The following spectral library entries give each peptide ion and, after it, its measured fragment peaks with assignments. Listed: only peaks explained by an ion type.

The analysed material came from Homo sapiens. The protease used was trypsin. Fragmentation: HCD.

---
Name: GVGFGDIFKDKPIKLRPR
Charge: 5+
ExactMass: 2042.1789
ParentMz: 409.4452
mz_values: [120.08, 129.10, 157.10, 157.11, 177.10, 205.10, 272.17, 276.17, 286.14, 335.23, 391.20, 417.61, 431.79, 440.30, 466.63, 495.34, 495.84, 504.35, 524.33, 541.36, 542.67, 553.35, 561.68, 561.86, 625.91, 652.43, 669.45, 690.93, 699.44, 862.57, 879.59]
intensity_values: [100, 96, 10, 4, 82, 10, 8, 10, 14, 4, 4, 6, 4, 35, 19, 4, 8, 77, 4, 6, 5, 4, 37, 32, 24, 5, 7, 4, 23, 6, 6]
ann: ["immonium F", "a2", "b2", "y1-H2O", "internal-GF-CO", "internal-GF", "y2", "internal-FK", "internal-GDI", "y5^2", "internal-FKD", "y10^3", "y7-NH3^2", "y7^2", "y11^3", "internal-KLRP", "y8-NH3^2", "y8^2", "y4-NH3", "y4", "y13^3", "y9-NH3^2", "y14^3", "y9^2", "y10^2", "y5-NH3", "y5", "y11-NH3^2", "y11^2", "y7-NH3", "y7"]
Probability correct: 0.99

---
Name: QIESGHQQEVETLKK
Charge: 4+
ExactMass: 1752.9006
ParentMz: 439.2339
mz_values: [110.07, 129.10, 130.09, 147.11, 214.16, 224.14, 225.12, 242.15, 275.21, 354.17, 388.30, 489.34, 600.38, 618.39, 717.46]
intensity_values: [26, 100, 24, 26, 14, 13, 35, 23, 27, 8, 11, 68, 39, 85, 14]
ann: ["immonium H", "y1-H2O", "y1-NH3", "y1", "a2", "b2-H2O", "b2-NH3", "b2", "y2", "b3-NH3", "y3", "y4", "y5-H2O", "y5", "y6"]
Probability correct: 0.99